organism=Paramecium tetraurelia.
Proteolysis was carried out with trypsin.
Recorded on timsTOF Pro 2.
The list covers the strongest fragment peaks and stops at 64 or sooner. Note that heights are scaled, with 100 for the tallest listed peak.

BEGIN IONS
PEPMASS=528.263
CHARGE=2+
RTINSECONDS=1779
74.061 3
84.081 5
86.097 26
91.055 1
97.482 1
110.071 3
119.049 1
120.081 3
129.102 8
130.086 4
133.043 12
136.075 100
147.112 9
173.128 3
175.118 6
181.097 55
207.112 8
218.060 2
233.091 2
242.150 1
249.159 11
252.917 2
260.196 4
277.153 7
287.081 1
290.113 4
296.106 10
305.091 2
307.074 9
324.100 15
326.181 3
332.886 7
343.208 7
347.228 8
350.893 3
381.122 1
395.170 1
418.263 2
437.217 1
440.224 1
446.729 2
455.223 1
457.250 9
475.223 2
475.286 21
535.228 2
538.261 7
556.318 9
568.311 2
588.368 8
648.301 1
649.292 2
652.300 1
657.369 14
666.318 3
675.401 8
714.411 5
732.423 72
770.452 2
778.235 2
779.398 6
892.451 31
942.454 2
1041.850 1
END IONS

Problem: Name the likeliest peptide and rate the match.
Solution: {"YC[+57.0215]GSIGASLK": "confident, 99%"}

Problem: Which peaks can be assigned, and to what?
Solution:
* 84.081 = imm(K-NH3)
* 86.097 = imm(L/I)
* 129.102 = y1-H2O+
* 130.086 = y1-NH3+
* 133.043 = imm(C(cam))
* 136.075 = imm(Y)
* 147.112 = y1+
* 218.060 = int(C[+57.0215]G)
* 242.150 = int(IGA)
* 260.196 = y2+
* 287.081 = int(C[+57.0215]GS-H2O)
* 296.106 = a2+
* 305.091 = int(C[+57.0215]GS)
* 324.100 = b2+
* 347.228 = y3+
* 381.122 = b3+
* 418.263 = y4+
* 446.729 = y9++
* 475.286 = y5+
* 588.368 = y6+
* 675.401 = y7+
* 714.411 = y8-H2O+
* 732.423 = y8+
* 892.451 = y9+

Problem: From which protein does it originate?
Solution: PHD-type domain-containing protein (GSPATT00001648001, A0D6E0), residues 440 to 449 (not unique: other genes encoding it, 1).